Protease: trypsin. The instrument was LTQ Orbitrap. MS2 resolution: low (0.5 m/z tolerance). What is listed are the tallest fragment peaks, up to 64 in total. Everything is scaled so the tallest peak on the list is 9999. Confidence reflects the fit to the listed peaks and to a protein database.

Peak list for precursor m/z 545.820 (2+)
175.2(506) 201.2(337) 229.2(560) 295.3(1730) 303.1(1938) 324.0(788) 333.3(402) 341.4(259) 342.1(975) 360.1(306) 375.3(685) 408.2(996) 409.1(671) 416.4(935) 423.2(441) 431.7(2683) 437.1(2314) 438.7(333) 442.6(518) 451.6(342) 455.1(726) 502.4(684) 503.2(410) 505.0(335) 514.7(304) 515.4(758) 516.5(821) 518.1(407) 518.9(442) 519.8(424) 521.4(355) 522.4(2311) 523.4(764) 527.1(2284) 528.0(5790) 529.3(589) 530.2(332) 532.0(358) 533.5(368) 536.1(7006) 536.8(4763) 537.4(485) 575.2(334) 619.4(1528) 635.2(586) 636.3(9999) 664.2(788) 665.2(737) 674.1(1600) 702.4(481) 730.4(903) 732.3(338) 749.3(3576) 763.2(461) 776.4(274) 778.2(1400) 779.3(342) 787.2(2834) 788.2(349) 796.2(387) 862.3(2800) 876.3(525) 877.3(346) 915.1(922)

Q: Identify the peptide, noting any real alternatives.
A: EVLINNINR[+6.0201] (prob. 0.99)

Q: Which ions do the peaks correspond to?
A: [(295.3, "y(2)"), (408.2, "y(3)"), (522.4, "y(4)"), (636.3, "y(5)"), (749.3, "y(6)"), (862.3, "y(7)"), (431.7, "y(7)²⁺"), (229.2, "b(2)"), (342.1, "b(3)"), (455.1, "b(4)"), (619.4, "y(5)-NH3"), (732.3, "y(6)-NH3"), (324.0, "b(3)-H2O"), (437.1, "b(4)-H2O"), (778.2, "b(7)-H2O"), (536.8, "precursor-H2O²⁺"), (523.4, "y(4) 13C")]